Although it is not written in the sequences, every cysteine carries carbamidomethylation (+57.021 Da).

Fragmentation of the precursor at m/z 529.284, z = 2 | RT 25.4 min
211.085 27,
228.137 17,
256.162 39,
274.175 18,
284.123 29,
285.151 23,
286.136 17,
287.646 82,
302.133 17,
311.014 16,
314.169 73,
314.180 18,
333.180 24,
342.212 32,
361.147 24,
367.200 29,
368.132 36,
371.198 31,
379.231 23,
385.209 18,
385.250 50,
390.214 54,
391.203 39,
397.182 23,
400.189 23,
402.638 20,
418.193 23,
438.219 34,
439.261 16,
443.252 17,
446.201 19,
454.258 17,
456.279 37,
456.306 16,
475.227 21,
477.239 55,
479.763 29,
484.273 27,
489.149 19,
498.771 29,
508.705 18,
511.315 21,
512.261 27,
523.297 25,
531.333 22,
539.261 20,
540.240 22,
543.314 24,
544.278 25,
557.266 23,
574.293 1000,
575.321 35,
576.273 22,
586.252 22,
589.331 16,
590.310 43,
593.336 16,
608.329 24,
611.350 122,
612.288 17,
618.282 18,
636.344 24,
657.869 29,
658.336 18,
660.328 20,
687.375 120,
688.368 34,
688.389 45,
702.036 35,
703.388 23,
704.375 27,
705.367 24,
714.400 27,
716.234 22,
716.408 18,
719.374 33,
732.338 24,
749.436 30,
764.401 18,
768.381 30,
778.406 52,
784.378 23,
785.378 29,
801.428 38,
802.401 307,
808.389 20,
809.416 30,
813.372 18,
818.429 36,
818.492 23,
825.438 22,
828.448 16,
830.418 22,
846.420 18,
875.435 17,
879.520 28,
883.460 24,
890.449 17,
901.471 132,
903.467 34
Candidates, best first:
- GVVN(deam)LPSGTGR	high, 99%
PTMs: deamidation on N4; Intensity explained: 49%; Bonds covered: 7 of 10; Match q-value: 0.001; Protein match: Large ribosomal subunit protein uL1 (rplA, B8H0P3); Residues: 59-69
Peak labels:
| m/z | ion |
|---|---|
| 256.162 | b(3) |
| 287.646 | y(6) 2+ |
| 314.169 | int VVN(deam) |
| 371.198 | b(4) |
| 390.214 | y(4) |
| 456.279 | a(5) |
| 477.239 | y(5) |
| 484.273 | b(5) |
| 557.266 | y(6)-NH3 |
| 574.293 | y(6) |
| 687.375 | y(7) |
| 785.378 | y(8)-NH3 |
| 802.401 | y(8) |
| 809.416 | b(9)-NH3 |
| 883.460 | b(10) |
| 901.471 | y(9) |

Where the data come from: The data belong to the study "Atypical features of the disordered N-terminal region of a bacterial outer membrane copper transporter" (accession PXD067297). The sample analysed here came from Caulobacter vibrioides NA1000. Peptides were generated by digestion with trypsin. The experiment used timsTOF Pro as its mass spectrometer.